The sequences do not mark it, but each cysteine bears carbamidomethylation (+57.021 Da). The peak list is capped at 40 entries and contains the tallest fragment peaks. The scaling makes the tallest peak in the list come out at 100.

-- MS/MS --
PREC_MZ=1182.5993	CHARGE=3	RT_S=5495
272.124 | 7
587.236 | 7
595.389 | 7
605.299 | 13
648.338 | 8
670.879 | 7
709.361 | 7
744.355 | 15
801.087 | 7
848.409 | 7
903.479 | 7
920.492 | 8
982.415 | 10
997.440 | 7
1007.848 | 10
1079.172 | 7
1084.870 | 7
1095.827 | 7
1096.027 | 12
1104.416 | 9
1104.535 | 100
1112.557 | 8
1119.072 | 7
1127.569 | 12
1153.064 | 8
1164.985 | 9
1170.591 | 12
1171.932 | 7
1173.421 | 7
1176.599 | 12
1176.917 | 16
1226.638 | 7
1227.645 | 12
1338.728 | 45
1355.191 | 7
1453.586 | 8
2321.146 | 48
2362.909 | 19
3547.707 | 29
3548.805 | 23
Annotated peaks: 605.299 = y5 | 920.492 = y8 | 1104.535 = y21++ | 2321.146 = y22 | 744.355 = b8 | 1338.728 = b14 | 1096.027 = y21-NH3++ | 1176.599 = p-H2O+++ | 1176.917 = p-NH3+++ | 272.124 = internal DVG
Hits:
* LDVGSNSAPTLAVLPPSSEELSSTTTATLTCLANK, uncertain, 60%
* other, uncertain, 40%

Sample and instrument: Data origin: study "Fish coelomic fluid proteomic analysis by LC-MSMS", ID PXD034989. The proteins had been digested by trypsin. Instrument for these spectra: timsTOF Pro.